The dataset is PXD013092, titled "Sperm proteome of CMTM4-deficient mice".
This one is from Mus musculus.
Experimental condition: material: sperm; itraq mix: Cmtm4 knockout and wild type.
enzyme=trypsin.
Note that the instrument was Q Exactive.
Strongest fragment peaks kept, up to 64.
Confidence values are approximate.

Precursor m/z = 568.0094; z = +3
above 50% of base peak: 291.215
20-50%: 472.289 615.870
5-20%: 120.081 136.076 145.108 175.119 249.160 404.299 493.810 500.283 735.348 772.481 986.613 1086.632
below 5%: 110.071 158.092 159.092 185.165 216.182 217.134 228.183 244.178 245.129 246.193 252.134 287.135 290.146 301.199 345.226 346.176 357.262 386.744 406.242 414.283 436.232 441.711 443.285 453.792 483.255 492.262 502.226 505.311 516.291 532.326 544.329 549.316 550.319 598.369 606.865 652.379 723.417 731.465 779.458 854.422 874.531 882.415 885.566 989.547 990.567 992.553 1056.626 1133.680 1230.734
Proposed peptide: [+144.1021]-VLDPFTIK[+144.1021]PLDR
Est. probability: 0.99
Modified residues: an iTRAQ 4-plex tag on the N-terminus and an iTRAQ 4-plex tag on K8
Chemical formula: C74[13C]6H132N18[15N]2O20
Monoisotopic mass: 1701.0069 Da
Precursor error: -0.3 ppm
Explained intensity: 41%
Bond coverage: 10 of 11
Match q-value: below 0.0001
Source protein: Transketolase (Tkt, P40142)
Protein's organism: Mus musculus
Order not fixed by the main ion series: P9-L10
Fragment ions: 175.119 y1+ | 290.146 y2+ | 500.283 y4+ | 772.481 y5+ | 386.744 y5++ | 885.566 y6+ | 443.285 y6++ | 986.613 y7+ | 493.810 y7++ | 1133.680 y8+ | 1230.734 y9+ | 615.870 y9++ | 244.178 b1+ | 357.262 b2+ | 472.289 b3+ | 158.092 y1-NH3+ | 483.255 y4-NH3+ | 606.865 y9-H2O++ | 216.182 a1+ | 346.176 internal PFT | 598.369 internal K[+144.1021]PLD | 120.081 Imm-F | 145.108 intact tag